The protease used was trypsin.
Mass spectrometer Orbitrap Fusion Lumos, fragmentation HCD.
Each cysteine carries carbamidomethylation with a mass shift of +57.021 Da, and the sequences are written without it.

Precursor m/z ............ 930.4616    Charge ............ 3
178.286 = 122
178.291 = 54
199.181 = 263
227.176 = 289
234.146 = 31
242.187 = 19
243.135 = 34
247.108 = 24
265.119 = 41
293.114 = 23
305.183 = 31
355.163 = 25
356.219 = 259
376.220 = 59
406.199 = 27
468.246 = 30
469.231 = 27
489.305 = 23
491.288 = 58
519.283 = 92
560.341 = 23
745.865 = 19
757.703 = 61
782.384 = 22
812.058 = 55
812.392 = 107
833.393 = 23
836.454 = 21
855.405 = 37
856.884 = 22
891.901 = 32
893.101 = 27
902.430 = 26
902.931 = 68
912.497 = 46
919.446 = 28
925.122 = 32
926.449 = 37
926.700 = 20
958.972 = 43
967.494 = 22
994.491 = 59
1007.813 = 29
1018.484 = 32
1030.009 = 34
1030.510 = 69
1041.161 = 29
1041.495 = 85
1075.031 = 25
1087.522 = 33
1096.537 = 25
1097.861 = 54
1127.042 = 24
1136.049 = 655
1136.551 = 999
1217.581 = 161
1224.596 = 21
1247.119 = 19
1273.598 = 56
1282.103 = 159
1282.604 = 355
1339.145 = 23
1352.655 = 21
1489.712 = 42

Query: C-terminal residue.
Residue: lysine (K).

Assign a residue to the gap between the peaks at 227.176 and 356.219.
Subtraction gives 129.043, which matches the residue mass of glutamate (E) (129.043).

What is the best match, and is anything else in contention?
LLEYPDAALWQHQQEMFEAIAASK
Confidence: high

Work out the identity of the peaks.
y2 (234.146); y3 (305.183); y4 (376.220); y5 (489.305); y6 (560.341); y8 (836.454); y9 (967.494); y10 (1096.537); y11 (1224.596); y12 (1352.655); y13 (1489.712); y15++ (902.430); y16++ (958.972); y17++ (994.491); y18++ (1030.009); y19++ (1087.522); y20++ (1136.049); y21++ (1217.581); y21+++ (812.058); y22++ (1282.103); b2 (227.176); b3 (356.219); b4 (519.283); y20-H2O++ (1127.042); y22-NH3++ (1273.598); b15-H2O++ (902.931); a2 (199.181); a4 (491.288); int. LE (243.135); int. EY-CO (265.119); int. EY (293.114); int. PDAA (355.163); int. LEY (406.199); int. PDAAL (468.246); y21+++ iso1 (812.392); y18++ iso1 (1030.510); y20++ iso1 (1136.551); y22++ iso1 (1282.604)